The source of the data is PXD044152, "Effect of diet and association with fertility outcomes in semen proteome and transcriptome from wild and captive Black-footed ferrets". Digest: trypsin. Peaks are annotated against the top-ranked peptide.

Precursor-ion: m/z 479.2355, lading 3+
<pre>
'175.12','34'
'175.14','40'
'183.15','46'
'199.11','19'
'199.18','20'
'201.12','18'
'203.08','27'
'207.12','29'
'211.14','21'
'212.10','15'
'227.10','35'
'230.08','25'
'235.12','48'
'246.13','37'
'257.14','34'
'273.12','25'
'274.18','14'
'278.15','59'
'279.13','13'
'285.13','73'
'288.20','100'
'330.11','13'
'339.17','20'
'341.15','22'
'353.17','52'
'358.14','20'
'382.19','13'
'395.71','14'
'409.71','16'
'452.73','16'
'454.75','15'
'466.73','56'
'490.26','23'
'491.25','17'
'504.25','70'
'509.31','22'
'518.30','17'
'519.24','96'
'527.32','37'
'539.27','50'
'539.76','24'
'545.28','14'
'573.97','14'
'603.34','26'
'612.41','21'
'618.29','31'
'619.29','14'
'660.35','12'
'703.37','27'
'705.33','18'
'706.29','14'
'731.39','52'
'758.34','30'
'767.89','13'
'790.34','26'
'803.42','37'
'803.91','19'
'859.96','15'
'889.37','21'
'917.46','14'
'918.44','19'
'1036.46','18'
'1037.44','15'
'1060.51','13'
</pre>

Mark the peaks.
278.15 is y2 +MK | 504.25 is y4 +PE | 618.29 is y5 +N | 917.46 is y7 +WI | 285.13 is b2 +HF | 382.19 is b3 +P | 519.24 is b4 +H | 705.33 is b5 +W | 353.17 is b5 2+ | 409.71 is b6 2+ +I | 466.73 is b7 2+ +N | 257.14 is a2 | 491.25 is a4 | 341.15 is internal NPE | 358.14 is internal PEM

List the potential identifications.
HFPHWINPEMK (99%)

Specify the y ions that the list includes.
y2, y4, y5 and y7.